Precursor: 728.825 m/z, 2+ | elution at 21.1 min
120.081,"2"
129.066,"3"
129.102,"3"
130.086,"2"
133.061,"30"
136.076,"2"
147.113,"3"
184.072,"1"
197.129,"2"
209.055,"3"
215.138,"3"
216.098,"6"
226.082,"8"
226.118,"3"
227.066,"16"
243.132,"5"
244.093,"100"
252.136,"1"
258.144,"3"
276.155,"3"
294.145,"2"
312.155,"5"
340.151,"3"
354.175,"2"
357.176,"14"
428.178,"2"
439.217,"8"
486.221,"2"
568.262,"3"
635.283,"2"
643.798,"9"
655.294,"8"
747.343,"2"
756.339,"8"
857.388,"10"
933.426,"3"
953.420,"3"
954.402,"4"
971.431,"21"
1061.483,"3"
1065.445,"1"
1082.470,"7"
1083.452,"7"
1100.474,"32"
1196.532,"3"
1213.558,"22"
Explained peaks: y1-H2O = 129.102; y1-NH3 = 130.086; imm Y = 136.076; y1 = 147.113; int(IE-CO) = 215.138; a2 = 216.098; b2-H2O = 226.082; b2-NH3 = 227.066; int(IE) = 243.132; b2 = 244.093; y2-H2O = 258.144; y2 = 276.155; b3-NH3 = 340.151; b3 = 357.176; y3 = 439.217; b4 = 486.221; y4 = 568.262; y5 = 655.294; y6 = 756.339; y7 = 857.388; y8-H2O = 953.420; y8-NH3 = 954.402; y8 = 971.431; y9-H2O = 1082.470; y9-NH3 = 1083.452; y9 = 1100.474; y10-NH3 = 1196.532; y10 = 1213.558
Interpretation: DQIENTTSEYEK
How sure: near certain
Modifications: none
Chemical formula: C60H93N15O27
Share of listed intensity explained: 80%
From protein: Heat shock protein 60 (PSYICH_LOCUS5793, A0A9P0CME0)
Location: 376-387
Measured neutral mass: 1455.635 Da

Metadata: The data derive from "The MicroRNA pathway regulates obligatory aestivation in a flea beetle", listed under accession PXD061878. Taxon: Psylliodes chrysocephalus. Experimental condition: material: whole body, adult females (pool of 4). Proteins were cut into peptides with trypsin. These are HCD spectra acquired on Q Exactive.